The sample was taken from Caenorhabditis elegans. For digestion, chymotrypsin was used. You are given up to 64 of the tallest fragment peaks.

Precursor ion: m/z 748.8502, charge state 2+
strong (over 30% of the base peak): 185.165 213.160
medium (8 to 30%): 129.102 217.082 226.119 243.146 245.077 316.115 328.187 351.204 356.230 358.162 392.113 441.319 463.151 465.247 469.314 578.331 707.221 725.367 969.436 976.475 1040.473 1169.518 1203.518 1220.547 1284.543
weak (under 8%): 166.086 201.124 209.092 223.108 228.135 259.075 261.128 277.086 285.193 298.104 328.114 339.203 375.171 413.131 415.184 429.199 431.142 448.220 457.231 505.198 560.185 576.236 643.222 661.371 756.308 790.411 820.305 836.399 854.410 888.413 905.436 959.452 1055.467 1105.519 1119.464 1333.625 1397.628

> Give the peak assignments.
166.086  y_1 +F
223.108  y_2 +G
351.204  y_3 +K
465.247  y_4 +N
578.331  y_5 +L
725.367  y_6 +M(+15.99)
854.410  y_7 +E
969.436  y_8 +D
1040.473  y_9 +A
1169.518  y_10 +E
1284.543  y_11 +D
1397.628  y_12 +L
213.160  b_2 +VL
328.187  b_3 +D
457.231  b_4 +E
448.220  y_4-NH3
661.371  y_6-CH4SO
790.411  y_7-CH4SO
836.399  y_7-H2O
905.436  y_8-CH4SO
976.475  y_9-CH4SO
1105.519  y_10-CH4SO
1220.547  y_11-CH4SO
1333.625  y_12-CH4SO
185.165  a_2
217.082  internal DE-CO
228.135  internal LN
243.146  internal NK
245.077  internal DE
259.075  internal EM(+15.99)-H2O
261.128  internal M(+15.99)L
277.086  internal EM(+15.99)
298.104  internal DEA-H2O
316.115  internal DEA
356.230  internal LNK
358.162  internal LDE
375.171  internal M(+15.99)LN
392.113  internal DEM(+15.99)
429.199  internal LDEA
431.142  internal DEAD
463.151  internal ADEM(+15.99)
505.198  internal DEM(+15.99)L

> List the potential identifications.
#1 VLDEADEM(+15.99)LNKGF, 0.99

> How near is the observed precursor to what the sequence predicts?
m/z calculated: 748.8505. Resulting error: -0.4 ppm.

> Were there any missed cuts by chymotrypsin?
The chain stayed uncut after L2 and L9, which makes 2.